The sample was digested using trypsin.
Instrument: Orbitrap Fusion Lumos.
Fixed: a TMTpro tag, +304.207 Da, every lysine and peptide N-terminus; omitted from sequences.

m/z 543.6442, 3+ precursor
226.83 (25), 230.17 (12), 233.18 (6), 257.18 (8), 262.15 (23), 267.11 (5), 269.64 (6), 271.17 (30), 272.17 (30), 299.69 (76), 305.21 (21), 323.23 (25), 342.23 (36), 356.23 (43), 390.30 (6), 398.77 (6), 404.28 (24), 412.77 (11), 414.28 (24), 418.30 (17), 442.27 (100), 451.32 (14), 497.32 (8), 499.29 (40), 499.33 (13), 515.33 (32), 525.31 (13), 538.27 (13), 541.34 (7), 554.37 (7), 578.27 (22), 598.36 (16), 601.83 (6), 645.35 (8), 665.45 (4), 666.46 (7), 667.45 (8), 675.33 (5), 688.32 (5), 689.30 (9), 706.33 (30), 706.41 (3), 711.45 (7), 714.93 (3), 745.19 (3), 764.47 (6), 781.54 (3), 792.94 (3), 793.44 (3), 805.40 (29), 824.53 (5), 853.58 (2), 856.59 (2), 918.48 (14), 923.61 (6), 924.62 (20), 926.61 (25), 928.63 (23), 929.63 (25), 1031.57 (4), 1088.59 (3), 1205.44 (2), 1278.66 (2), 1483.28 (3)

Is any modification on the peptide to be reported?
The answer is no.

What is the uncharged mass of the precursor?
Neutral mass = 3 × (m/z − 1.00728) = 1627.911 Da.

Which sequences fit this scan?
VHGLLVQSMANR
Match probability: 99%
Lower-ranked matches: nothing close

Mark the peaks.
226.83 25 ?
230.17 12 ?
233.18 6 ?
257.18 8 ?
262.15 23 ?
267.11 5 ?
269.64 6 ?
271.17 30 b2^2+
272.17 30 ?
299.69 76 b3^2+
305.21 21 cleaved tag
323.23 25 ?
342.23 36 ?
356.23 43 b4^2+
390.30 6 ?
398.77 6 ?
404.28 24 b1
412.77 11 b5^2+
414.28 24 ?
418.30 17 ?
442.27 100 ?
451.32 14 ?
497.32 8 ?
499.29 40 ?
499.33 13 ?
515.33 32 ?
525.31 13 ?
538.27 13 ?
541.34 7 b2
554.37 7 ?
578.27 22 y5
598.36 16 b3
601.83 6 ?
645.35 8 ?
665.45 4 ?
666.46 7 ?
667.45 8 ?
675.33 5 ?
688.32 5 y6-18
689.30 9 y6-17
706.33 30 y6
706.41 3 ?
711.45 7 b4
714.93 3 ?
745.19 3 ?
764.47 6 ?
781.54 3 ?
792.94 3 ?
793.44 3 ?
805.40 29 y7
824.53 5 b5
853.58 2 ?
856.59 2 ?
918.48 14 y8
923.61 6 ?
924.62 20 ?
926.61 25 ?
928.63 23 ?
929.63 25 ?
1031.57 4 y9
1088.59 3 y10
1205.44 2 ?
1278.66 2 ?
1483.28 3 ?

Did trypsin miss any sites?
None were missed.